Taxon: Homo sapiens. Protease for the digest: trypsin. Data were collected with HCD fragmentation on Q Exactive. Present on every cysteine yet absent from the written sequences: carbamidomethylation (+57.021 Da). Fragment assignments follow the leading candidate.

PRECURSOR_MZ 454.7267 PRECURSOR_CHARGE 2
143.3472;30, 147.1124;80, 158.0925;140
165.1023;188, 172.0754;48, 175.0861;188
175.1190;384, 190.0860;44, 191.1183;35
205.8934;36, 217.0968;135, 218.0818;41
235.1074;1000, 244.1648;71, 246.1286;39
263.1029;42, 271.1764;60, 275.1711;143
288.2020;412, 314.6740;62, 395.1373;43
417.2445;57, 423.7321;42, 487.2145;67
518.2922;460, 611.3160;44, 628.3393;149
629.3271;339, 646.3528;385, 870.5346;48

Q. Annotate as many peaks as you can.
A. [(158.0925, "y1-17"), (175.1190, "y1"), (235.1074, "a2"), (263.1029, "b2"), (271.1764, "y2-17"), (288.2020, "y2"), (314.6740, "y5-18(2+)"), (417.2445, "y3"), (518.2922, "y4"), (628.3393, "y5-18"), (629.3271, "y5-17"), (646.3528, "y5")]

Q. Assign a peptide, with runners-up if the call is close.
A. DFQTELR (almost certain, 99%)

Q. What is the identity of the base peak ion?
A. m/z 235.1074 represents a2, namely the first 2 residues (DF), charge 1+, minus CO.

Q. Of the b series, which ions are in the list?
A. b2.

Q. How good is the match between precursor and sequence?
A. Expected m/z 454.7272; deviation -1.2 ppm.

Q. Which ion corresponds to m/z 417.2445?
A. What appears at m/z 417.2445 is y3, namely the last 3 residues (ELR), charge 1+.